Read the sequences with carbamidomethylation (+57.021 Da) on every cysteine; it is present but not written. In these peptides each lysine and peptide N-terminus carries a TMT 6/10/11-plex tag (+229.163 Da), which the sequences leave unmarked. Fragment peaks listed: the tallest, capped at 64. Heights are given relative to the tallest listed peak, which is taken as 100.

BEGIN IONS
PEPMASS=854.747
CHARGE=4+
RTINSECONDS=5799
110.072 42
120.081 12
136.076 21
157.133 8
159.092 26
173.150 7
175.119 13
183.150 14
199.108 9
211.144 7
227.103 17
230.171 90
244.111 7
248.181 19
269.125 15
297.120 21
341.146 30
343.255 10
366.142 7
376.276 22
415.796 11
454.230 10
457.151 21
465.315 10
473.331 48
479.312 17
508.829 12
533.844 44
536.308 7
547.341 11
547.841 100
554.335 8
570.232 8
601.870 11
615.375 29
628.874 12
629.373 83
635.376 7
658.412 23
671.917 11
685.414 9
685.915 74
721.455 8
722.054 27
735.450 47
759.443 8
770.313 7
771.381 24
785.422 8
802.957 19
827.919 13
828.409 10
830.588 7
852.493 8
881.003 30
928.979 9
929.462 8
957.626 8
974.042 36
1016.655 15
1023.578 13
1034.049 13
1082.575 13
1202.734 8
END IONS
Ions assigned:
110.072	imm(H)
136.076	imm(Y)
159.092	imm(W)
230.171	intact tag
244.111	int. WG
343.255	b_1
376.276	y_1
415.796	y_3(2+)
473.331	y_2
479.312	b_5(2+)
508.829	y_5(2+)
547.841	b_6(2+)
601.870	y_6(2+)
629.373	b_7(2+)
658.412	y_7(2+)
685.915	b_8(2+)
735.450	b_9(2+)
759.443	y_9(2+)
802.957	y_10(2+)
830.588	y_3
852.493	y_11(2+)
881.003	y_12(2+)
974.042	y_13(2+)
1016.655	y_5
1023.578	y_14(2+)
1202.734	y_6
Assignment: LKEGAHYLVWGVSSDLWGEKPK
Chance of being right: 99%
Lower-ranked matches: -
PTMs: only the fixed ones
Intensity explained: 60%
Bonds covered: 16 of 21
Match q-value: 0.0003
Source protein: Complement C3 (C3, Q2UVX4)
Residues: 1594-1615
Species: Bos taurus
Observed mass: 3414.959 Da

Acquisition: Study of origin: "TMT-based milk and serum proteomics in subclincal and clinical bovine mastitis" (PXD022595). Sample from Bos taurus. Sample details: material: serum. Cleavage enzyme: trypsin. Spectra from Q Exactive.